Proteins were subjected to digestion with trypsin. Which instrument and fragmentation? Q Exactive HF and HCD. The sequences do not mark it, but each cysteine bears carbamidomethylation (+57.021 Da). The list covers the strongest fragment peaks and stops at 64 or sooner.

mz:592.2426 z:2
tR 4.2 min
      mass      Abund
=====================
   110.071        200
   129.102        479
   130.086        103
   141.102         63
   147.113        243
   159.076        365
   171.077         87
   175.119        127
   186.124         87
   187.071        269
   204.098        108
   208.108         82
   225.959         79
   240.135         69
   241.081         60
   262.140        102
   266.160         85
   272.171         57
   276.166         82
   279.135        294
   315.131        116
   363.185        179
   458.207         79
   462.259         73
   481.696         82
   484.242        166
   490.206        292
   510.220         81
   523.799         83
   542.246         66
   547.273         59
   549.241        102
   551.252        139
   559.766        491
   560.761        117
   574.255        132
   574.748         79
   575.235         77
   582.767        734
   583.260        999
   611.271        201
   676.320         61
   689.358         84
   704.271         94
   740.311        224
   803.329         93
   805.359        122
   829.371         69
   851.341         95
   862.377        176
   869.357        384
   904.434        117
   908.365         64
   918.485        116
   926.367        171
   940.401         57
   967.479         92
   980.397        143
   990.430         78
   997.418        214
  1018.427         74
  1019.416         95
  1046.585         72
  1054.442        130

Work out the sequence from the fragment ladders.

Neutral mass 1182.471 Da (precursor m/z 592.2426, 2+).

Take water plus a proton (19.018) as the start and read the y series from the C-terminus:
y1 147.113: +128.095 = K
y3 363.185: +216.072 = maybe D + T, or E + S; order not shown
y4 510.220: +147.035 = M(+15.99)
y5 611.271: +101.051 = T
y6 740.311: +129.040 = E
y7 869.357: +129.046 = E
y8 997.418: +128.061 = Q
MH+ - last y ion: 186.06 = maybe W, or A + D, or E + G; order not shown

b ions, from the N-terminus, starting at a proton (1.007):
b(n) 187.071: +186.064 = maybe W, or A + D, or E + G; order not shown
b(n) 315.131: +128.060 = Q

The steps fix <186.064>QEETM[Oxidation]<216.072>K, where a mass stands for residues that they leave open.

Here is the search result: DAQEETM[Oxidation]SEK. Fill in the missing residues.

186.064 = DA (calculated 186.064)
216.072 = SE (calculated 216.075)
The whole peptide comes to 1182.471 Da, against 1182.471 measured.

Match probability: 99%
Peak annotations:
- 129.102: y(1)-H2O
- 130.086: y(1)-NH3
- 147.113: y(1)
- 159.076: a(2)
- 187.071: b(2)
- 315.131: b(3)
- 363.185: y(3)
- 490.206: y(8)-H2O²⁺
- 510.220: y(4)
- 547.273: y(5)-CH4SO
- 611.271: y(5)
- 676.320: y(6)-CH4SO
- 740.311: y(6)
- 805.359: y(7)-CH4SO
- 851.341: y(7)-H2O
- 869.357: y(7)
- 980.397: y(8)-NH3
- 997.418: y(8)